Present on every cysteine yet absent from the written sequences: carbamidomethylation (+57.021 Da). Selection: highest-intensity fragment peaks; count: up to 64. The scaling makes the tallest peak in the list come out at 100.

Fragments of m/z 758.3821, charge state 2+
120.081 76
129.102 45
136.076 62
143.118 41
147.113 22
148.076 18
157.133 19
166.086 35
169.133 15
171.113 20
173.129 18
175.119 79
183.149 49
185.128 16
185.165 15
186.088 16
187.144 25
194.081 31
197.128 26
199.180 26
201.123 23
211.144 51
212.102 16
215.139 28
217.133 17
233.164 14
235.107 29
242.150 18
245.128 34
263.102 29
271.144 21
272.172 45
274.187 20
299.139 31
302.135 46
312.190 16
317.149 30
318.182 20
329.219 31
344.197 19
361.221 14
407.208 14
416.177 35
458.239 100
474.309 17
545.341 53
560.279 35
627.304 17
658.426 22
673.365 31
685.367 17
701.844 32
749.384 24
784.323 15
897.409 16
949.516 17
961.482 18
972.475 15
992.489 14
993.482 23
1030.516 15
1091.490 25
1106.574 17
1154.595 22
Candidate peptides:
* LPTLGHIDFDTMR | 0.99
Chemical formula: C67H106N18O20S
Precursor error: -3.6 ppm
Intensity explained: 22%
Backbone bonds with an ion: 8 of 12
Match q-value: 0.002
Measured neutral mass: 1514.750 Da
Residues the ladder does not order: G5-H6, D8-D10, T11-M12
Fragment annotation: 120.08 is imm F, 175.12 is y1, 183.15 is a2, 211.14 is b2, 312.19 is b3, 407.21 is y3, 701.84 is y12^2+, 749.38 is prec-18^2+, 784.32 is y6, 897.41 is y7, 1091.49 is y9

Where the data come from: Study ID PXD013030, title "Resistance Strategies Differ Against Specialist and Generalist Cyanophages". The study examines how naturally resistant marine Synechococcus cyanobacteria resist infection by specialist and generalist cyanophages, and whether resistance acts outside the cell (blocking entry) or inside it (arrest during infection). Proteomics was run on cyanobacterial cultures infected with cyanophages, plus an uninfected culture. The sample: organism: Synechococcus; treatment: cyanophage infection. The peptides come from proteins digested with trypsin. The fragmentation method was HCD, and the measurements were made on Q Exactive.